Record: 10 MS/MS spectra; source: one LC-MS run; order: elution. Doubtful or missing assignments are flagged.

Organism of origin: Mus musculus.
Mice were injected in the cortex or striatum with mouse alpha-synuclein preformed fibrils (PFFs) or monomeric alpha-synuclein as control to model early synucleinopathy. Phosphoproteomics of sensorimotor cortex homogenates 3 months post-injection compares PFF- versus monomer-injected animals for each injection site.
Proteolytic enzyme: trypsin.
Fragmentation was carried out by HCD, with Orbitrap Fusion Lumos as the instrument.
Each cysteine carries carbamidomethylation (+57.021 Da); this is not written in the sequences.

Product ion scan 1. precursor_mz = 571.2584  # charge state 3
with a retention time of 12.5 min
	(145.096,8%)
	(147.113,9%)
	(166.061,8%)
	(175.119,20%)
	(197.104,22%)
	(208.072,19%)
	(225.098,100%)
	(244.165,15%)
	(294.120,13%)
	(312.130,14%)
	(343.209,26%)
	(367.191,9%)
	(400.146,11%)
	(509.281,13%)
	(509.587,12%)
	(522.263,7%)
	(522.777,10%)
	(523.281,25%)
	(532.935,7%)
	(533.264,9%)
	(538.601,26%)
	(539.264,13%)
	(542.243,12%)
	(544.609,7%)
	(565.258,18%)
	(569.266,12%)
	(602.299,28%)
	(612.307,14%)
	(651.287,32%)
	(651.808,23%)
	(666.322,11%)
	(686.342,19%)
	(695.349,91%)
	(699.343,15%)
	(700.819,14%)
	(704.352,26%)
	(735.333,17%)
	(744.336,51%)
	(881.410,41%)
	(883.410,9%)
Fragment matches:
y1 +R: 175.119
y5: 569.266
y8 +PSQ: 881.410
y11(2+) +PRS(+79.97): 651.287
y12(2+) +V: 700.819
y13(2+) +S: 744.336
y14(3+) +H: 542.243
b2 +SH: 225.098
b3 +S: 312.130
y11-H3PO4(2+): 602.299
y13-H3PO4(2+): 695.349
y13-H2O(2+): 735.333
b3-H2O: 294.120
b7-H3PO4(2+): 367.191
a2: 197.104
parent-H3PO4(3+): 538.601
parent-H2O(3+): 565.258
Top hit: SHSVPRS(+79.97)PSQGSYSR (strong)
Formula: C67H107N24O27P
Theoretical neutral mass: 1710.7475 Da

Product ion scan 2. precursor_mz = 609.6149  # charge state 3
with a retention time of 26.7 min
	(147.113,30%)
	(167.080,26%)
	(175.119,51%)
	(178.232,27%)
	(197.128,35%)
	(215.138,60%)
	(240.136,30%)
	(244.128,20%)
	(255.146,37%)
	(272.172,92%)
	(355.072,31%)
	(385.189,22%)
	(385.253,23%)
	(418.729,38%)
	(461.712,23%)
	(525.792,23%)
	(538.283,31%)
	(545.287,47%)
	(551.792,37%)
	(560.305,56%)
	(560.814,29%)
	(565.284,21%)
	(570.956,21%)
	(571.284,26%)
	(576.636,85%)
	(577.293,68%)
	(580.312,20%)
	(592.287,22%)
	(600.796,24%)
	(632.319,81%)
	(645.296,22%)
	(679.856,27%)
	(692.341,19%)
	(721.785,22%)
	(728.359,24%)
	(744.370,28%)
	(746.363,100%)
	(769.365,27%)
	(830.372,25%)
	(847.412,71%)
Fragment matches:
y1 +R: 175.119
y2 +P: 272.172
y3 +I: 385.253
y4 +C: 545.287
y5 +S: 632.319
y6 +N: 746.363
y7 +T: 847.412
y2-NH3: 255.146
y6-H2O: 728.359
b7-H3PO4: 769.365
b7-H3PO4(2+): 385.189
internal LT-H2O: 197.128
internal LT: 215.138
Top hit: KLM(+15.99)HSS(+79.97)SLTNSCIPR (weak); KLM(+15.99)HS(+79.97)SSLTNSCIPR (very weak); KLM(+15.99)HSSS(+79.97)LTNSCIPR (very weak)
Too few site-determining ions to place the modification firmly.

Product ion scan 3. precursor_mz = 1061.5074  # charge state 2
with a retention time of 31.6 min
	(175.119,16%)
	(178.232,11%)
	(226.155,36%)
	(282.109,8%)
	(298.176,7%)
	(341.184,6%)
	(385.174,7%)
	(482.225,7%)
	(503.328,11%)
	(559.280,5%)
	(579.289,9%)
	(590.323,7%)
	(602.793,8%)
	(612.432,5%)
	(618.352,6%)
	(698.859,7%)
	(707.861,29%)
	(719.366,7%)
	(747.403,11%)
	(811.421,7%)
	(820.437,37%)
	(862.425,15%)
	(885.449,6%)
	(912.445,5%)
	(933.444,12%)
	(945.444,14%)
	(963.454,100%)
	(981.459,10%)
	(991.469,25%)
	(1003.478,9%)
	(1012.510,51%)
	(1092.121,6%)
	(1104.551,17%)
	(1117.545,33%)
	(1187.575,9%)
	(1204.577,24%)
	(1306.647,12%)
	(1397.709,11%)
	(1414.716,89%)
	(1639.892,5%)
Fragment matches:
y1 +R: 175.119
y5: 590.323
y6 +E: 719.366
y10: 1117.545
y10(2+): 559.280
y11 +S: 1204.577
y11(2+): 602.793
y13 +PL: 1414.716
y13(2+): 707.861
y15(2+) +PK: 820.437
y9-NH3: 1003.478
y13-H2O(2+): 698.859
y15-H2O(2+): 811.421
b4-H3PO4: 385.174
b5-H3PO4: 482.225
parent-H3PO4(2+): 1012.510
internal PK: 226.155
internal PLS: 298.176
internal DPK: 341.184
Top hit: S(+79.97)LSDPKPLSPTAEESAKER (weak); SLS(+79.97)DPKPLSPTAEESAKER (weak)
Too few site-determining ions to place the modification firmly.

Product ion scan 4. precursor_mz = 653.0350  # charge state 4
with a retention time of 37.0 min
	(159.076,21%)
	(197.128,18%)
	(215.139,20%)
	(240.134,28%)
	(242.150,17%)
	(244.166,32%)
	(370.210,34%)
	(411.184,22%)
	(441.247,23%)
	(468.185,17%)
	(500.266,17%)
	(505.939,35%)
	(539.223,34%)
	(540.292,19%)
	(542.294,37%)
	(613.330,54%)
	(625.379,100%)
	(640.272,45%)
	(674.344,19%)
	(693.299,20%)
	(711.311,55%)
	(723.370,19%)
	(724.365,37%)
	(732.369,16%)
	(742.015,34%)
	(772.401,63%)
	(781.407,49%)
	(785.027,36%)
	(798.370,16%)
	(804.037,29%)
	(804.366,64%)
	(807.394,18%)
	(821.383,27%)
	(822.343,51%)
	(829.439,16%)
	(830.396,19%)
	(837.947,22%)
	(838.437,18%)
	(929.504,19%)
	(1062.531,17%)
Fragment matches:
y8: 929.504
b2 +TG: 159.076
y14-H3PO4(2+): 732.369
Top hit: TGESARSEDDAAS(+79.97)GEHDIQIEGVR (very weak); TGES(+79.97)ARSEDDAASGEHDIQIEGVR (very weak); TGESARS(+79.97)EDDAASGEHDIQIEGVR (very weak)
Too few site-determining ions to place the modification firmly.

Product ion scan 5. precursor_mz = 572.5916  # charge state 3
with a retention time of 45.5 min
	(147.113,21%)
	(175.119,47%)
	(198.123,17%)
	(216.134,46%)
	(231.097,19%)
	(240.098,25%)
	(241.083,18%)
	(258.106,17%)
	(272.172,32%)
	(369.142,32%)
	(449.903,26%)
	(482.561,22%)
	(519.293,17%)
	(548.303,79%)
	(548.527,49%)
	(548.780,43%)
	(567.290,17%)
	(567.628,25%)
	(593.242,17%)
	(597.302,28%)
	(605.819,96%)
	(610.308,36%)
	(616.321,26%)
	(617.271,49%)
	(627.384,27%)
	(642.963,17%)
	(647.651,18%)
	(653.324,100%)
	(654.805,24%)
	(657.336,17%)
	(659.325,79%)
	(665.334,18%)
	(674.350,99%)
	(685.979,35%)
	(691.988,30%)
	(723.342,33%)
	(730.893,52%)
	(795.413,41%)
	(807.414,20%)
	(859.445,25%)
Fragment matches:
y1 +R: 175.119
y2 +P: 272.172
y5 +PGS(+79.97): 593.242
b6: 617.271
y9-H3PO4: 807.414
b6-H3PO4: 519.293
Top hit: APS(+79.97)LPAPPPSGAPGS(+79.97)PR (moderate); APS(+79.97)LPAPPPS(+79.97)GAPGSPR (very weak)
Too few site-determining ions to place the modification firmly.

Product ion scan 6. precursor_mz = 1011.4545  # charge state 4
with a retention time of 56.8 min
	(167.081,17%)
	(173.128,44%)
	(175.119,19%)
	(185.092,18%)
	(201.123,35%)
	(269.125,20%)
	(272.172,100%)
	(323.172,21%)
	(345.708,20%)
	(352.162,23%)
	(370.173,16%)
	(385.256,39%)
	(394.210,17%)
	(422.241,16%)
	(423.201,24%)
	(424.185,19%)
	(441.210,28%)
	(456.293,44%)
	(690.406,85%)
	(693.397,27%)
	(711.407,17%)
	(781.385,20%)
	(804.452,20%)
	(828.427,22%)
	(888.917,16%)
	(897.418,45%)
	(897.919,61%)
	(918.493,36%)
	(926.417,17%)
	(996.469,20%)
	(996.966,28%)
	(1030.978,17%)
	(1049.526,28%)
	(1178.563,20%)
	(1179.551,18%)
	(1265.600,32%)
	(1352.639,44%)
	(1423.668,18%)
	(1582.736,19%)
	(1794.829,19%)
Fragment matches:
y1 +R: 175.119
y2 +P: 272.172
y3 +I: 385.256
y4 +A: 456.293
y6 +PH: 690.406
y6(2+): 345.708
y7 +N: 804.452
y8 +N: 918.493
y9 +M: 1049.526
y10 +E: 1178.563
y11 +S: 1265.600
y12 +S: 1352.639
y13 +A: 1423.668
y17(2+): 897.418
y19(2+) +PT: 996.469
b2 +TV: 201.123
b8: 711.407
y7-NH3(2+): 394.210
y17-NH3(2+): 888.917
y20-H3PO4(2+): 1030.978
y36-H3PO4(2+): 1794.829
b8-H2O: 693.397
b17-NH3: 1582.736
a2: 173.128
internal PS-H2O: 167.081
internal PS: 185.092
internal PGN: 269.125
internal PGNT: 370.173
internal PGNTA: 441.210
y17(2+)+i: 897.919
y19(2+)+i: 996.966
Top hit: TVVGPSVAPGNTAPS(+79.97)PSSPTS(+79.97)PTPDGTASSEMNNPHAIPR (very weak); TVVGPSVAPGNTAPSPSS(+79.97)PTS(+79.97)PTPDGTASSEMNNPHAIPR (very weak); TVVGPSVAPGNT(+79.97)APSPSSPTS(+79.97)PTPDGTASSEMNNPHAIPR (very weak); TVVGPSVAPGNTAPSPS(+79.97)SPTS(+79.97)PTPDGTASSEMNNPHAIPR (very weak)
Too few site-determining ions to place the modification firmly.

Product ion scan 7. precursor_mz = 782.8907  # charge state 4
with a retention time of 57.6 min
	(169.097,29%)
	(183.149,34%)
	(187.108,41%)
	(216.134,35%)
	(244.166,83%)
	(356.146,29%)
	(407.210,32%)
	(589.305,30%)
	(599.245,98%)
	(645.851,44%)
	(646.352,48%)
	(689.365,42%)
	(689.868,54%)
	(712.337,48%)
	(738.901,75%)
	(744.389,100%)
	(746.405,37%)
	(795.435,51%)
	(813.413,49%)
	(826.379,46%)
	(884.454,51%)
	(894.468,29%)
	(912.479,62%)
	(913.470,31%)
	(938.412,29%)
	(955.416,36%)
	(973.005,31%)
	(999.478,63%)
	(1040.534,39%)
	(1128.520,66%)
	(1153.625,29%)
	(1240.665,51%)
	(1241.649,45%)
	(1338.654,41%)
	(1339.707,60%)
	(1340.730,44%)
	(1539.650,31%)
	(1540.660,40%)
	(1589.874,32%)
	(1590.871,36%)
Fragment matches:
y2 +PK: 244.166
y5 +STS(+79.97): 599.245
y6 +I: 712.337
y7 +N: 826.379
y8 +E: 955.416
y13: 1539.650
b2 +VS: 187.108
b9: 912.479
b12 +SQL: 1240.665
b13 +V: 1339.707
b14(2+) +H: 738.901
b15 +I: 1589.874
b15(2+): 795.435
b18(2+) +PEE: 973.005
b2-H2O: 169.097
b9-H2O: 894.468
internal PEE: 356.146
y13+i: 1540.660
b15+i: 1590.871
Top hit: VSIQSRPGSSQLVHIPEETQENISTS(+79.97)PK (moderate); VSIQSRPGSSQLVHIPEETQENIS(+79.97)TSPK (very weak)
Too few site-determining ions to place the modification firmly.

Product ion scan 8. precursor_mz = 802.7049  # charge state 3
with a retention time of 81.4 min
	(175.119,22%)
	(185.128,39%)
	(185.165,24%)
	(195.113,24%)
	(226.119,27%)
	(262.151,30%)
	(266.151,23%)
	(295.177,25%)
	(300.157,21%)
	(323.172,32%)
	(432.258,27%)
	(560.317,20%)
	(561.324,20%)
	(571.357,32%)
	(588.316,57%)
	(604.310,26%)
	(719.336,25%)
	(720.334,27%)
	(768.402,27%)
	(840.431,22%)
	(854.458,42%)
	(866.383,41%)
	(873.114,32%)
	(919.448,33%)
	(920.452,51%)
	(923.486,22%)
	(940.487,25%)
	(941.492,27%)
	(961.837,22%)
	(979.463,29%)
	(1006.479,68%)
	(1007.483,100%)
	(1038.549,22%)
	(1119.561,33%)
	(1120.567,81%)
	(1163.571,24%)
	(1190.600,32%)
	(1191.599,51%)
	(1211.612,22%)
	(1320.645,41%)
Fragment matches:
y1 +R: 175.119
y2 +S: 262.151
y5 +PVL: 571.357
b8: 866.383
b9 +L: 979.463
b11 +LA: 1163.571
b8-H3PO4: 768.402
Top hit: GRSGS(+79.97)IVELLAGGGSSCS(+79.97)PVLSR (weak); GRS(+79.97)GSIVELLAGGGSSCS(+79.97)PVLSR (very weak); GRSGS(+79.97)IVELLAGGGSS(+79.97)CSPVLSR (very weak); GRS(+79.97)GSIVELLAGGGSS(+79.97)CSPVLSR (very weak)
Too few site-determining ions to place the modification firmly.
Likely also present: LAVEALSSLDGDLSGR/2 at m/z 801.92, with b2 185.128, y4 432.258, y7 719.336, y9 919.448, y10 1006.479, y11 1119.561, y12 1190.600

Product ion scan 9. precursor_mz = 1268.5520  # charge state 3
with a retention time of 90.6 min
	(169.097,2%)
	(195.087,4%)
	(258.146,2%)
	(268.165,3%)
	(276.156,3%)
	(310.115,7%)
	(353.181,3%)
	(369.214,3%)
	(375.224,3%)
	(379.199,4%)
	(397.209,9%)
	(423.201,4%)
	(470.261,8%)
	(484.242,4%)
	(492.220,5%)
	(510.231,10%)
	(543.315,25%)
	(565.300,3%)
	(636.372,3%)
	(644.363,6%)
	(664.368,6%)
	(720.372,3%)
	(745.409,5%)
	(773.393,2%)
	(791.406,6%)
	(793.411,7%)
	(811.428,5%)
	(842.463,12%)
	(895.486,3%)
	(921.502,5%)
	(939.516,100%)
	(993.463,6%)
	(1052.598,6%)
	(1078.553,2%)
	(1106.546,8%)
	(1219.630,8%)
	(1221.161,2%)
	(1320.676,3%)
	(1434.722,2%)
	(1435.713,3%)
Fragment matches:
y2 +EK: 276.156
y3 +V: 375.224
y5 +PA: 543.315
y6 +T: 644.363
y7 +T: 745.409
y8 +P: 842.463
y9 +P: 939.516
y9(2+): 470.261
y10 +L: 1052.598
b2 +GH: 195.087
b3 +D: 310.115
b4 +L: 423.201
b5 +S: 510.231
b7 +PL: 720.372
b8 +A: 791.406
b10 +SD: 993.463
b11 +I: 1106.546
b12 +L: 1219.630
b13 +T: 1320.676
b14 +N: 1434.722
y2-H2O: 258.146
y9-H2O: 921.502
b5-H2O: 492.220
b8-H2O: 773.393
a11: 1078.553
internal PA: 169.097
internal PAV: 268.165
internal SPLA: 369.214
internal PPTT: 397.209
internal PLASD: 484.242
internal PPTTPA: 565.300
b14+i: 1435.713
Top hit: GHDLSPLASDILTNTS(+79.97)GS(+79.97)MDEGDDYLPPTTPAVEK (very weak); GHDLSPLASDILTNT(+79.97)S(+79.97)GSMDEGDDYLPPTTPAVEK (very weak); GHDLSPLASDILTNT(+79.97)SGS(+79.97)MDEGDDYLPPTTPAVEK (very weak); GHDLSPLASDILTNTS(+79.97)GSMDEGDDY(+79.97)LPPTTPAVEK (very weak)
Too few site-determining ions to place the modification firmly.

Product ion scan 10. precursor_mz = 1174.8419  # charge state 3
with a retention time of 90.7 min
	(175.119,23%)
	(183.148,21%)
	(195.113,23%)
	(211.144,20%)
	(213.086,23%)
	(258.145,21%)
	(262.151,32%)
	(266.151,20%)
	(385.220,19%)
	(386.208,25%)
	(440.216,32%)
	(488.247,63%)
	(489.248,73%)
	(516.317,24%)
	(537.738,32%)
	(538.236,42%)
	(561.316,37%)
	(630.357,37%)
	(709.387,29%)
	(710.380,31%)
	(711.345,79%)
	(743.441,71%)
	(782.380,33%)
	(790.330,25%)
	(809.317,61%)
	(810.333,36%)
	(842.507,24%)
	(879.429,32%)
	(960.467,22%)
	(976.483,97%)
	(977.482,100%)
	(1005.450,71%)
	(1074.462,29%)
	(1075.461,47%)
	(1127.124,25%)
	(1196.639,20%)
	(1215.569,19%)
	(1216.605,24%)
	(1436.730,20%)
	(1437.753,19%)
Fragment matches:
y4: 516.317
y5 +N: 630.357
y6 +L: 743.441
y7 +V: 842.507
b9: 1005.450
y2-NH3: 258.145
y3-H2O: 385.220
Top hit: KSPDLGEYDPLTQADS(+79.97)DES(+79.97)EDDLVLNLQQK (very weak); KSPDLGEYDPLT(+79.97)QADSDES(+79.97)EDDLVLNLQQK (very weak); KSPDLGEYDPLT(+79.97)QADS(+79.97)DESEDDLVLNLQQK (very weak)
Too few site-determining ions to place the modification firmly.